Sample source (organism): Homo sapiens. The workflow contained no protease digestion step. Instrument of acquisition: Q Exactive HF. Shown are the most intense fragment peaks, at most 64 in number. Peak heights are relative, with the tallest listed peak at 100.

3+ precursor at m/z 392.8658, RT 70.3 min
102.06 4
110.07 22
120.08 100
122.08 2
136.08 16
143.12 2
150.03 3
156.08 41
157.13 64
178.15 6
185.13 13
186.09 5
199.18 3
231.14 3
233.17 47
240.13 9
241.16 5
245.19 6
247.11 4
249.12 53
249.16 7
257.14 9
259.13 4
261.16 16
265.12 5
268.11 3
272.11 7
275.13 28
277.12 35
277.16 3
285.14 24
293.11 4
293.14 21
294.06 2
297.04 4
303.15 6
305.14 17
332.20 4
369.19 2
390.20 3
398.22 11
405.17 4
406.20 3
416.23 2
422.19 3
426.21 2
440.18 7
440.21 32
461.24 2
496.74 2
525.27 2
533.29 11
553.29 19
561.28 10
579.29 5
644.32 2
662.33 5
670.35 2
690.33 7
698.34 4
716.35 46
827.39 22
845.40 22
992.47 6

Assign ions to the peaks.
156.08 -> y1 +H, 293.14 -> y2 +H, 440.21 -> y3 +F, 553.29 -> y4 +I, 716.35 -> y5 +Y, 845.40 -> y6 +E, 992.47 -> y7 +F, 496.74 -> y7^2+, 185.13 -> b2 +AL, 332.20 -> b3 +F, 461.24 -> b4 +E, 275.13 -> y2-H2O, 422.19 -> y3-H2O, 827.39 -> y6-H2O, 157.13 -> a2, 233.17 -> LF-CO internal, 249.12 -> FE-CO internal, 249.16 -> YI-CO internal, 257.14 -> FH-CO internal, 261.16 -> LF internal, 265.12 -> EY-CO internal, 277.12 -> FE internal, 277.16 -> YI internal, 285.14 -> FH internal, 293.11 -> EY internal, 390.20 -> LFE internal, 398.22 -> IFH internal, 406.20 -> EYI internal, 440.18 -> FEY internal, 561.28 -> YIFH internal, 102.06 -> imm(E), 110.07 -> imm(H), 120.08 -> imm(F), 136.08 -> imm(Y)

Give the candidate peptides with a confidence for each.
ALFEYIFHH - 0.99